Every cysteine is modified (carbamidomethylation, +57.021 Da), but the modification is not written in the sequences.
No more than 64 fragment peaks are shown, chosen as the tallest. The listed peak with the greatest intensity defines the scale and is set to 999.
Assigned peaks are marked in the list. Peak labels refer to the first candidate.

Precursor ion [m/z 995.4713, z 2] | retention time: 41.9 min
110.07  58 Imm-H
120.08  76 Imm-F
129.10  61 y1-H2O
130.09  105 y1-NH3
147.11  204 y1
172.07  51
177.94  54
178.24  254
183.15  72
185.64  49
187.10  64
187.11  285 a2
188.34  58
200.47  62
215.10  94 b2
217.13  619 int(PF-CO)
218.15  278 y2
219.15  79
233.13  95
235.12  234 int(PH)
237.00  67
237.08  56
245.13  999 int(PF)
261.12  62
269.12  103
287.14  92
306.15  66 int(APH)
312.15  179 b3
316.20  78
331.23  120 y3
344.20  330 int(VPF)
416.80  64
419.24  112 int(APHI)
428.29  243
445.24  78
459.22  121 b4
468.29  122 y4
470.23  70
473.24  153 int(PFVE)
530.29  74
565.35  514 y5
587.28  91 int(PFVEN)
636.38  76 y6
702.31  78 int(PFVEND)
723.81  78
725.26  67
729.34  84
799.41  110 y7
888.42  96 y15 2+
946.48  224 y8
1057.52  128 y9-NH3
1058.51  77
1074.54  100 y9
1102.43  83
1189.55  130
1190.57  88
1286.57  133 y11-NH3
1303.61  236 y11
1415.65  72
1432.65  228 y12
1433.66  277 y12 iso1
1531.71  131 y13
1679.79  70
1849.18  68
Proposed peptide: DVPFVENDQFM(diox)APHIAK (confidence 0.90)
Modifications: dioxidation on M11 | Chemical formula: C89H132N22O28S | Matched intensity: 72% | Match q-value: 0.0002 | Neutral mass: 1988.928 Da

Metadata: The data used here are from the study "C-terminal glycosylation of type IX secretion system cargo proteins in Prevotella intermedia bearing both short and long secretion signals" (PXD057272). The sample is from Prevotella intermedia ATCC 25611 = DSM 20706. Recorded for this sample: strain: ATCC 25611; medium: brain-heart infusion and tryptic soy broth with hemin, vitamin K and cysteine; time: 24 h growth. Proteolysis: trypsin. Analysis was carried out on Orbitrap Fusion Lumos.